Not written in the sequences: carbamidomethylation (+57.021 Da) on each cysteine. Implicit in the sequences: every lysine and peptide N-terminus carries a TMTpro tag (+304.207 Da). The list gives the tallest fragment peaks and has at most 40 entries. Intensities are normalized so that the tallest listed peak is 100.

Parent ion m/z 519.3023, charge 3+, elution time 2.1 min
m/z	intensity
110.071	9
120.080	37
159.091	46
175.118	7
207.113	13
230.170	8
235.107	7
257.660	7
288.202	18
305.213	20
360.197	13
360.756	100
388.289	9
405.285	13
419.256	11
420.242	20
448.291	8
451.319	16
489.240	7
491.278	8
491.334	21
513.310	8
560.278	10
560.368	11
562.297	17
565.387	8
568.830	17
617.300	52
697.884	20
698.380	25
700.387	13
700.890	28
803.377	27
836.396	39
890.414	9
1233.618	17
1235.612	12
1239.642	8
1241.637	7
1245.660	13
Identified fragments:
- 305.213: whole tag
- 360.756: y(3)++
- 420.242: b(1)+
- 451.319: y(1)+
- 491.278: b(2)+
- 568.830: y(7)++
- 836.396: b(5)+
Peptide: DATEDLRK
Estimated probability: 95%
Mods: only the fixed ones; Monoisotopic mass: 1554.8863 Da; Precursor mass error: -0.8 ppm; Explained intensity: 30%; Backbone bonds with an ion: 4 of 7; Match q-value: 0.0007; Protein match: Protein TMED8 (TMED8, Q6PL24); Residues: 76-83

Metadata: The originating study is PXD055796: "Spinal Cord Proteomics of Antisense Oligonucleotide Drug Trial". Sample species: Homo sapiens. Experimental condition: run type: fraction series; material: spinal cord tissue; extract: high-pH reversed-phase peptide fraction; fraction: 57. enzyme=trypsin. Instrument used: Orbitrap Astral. Fragmentation used: HCD.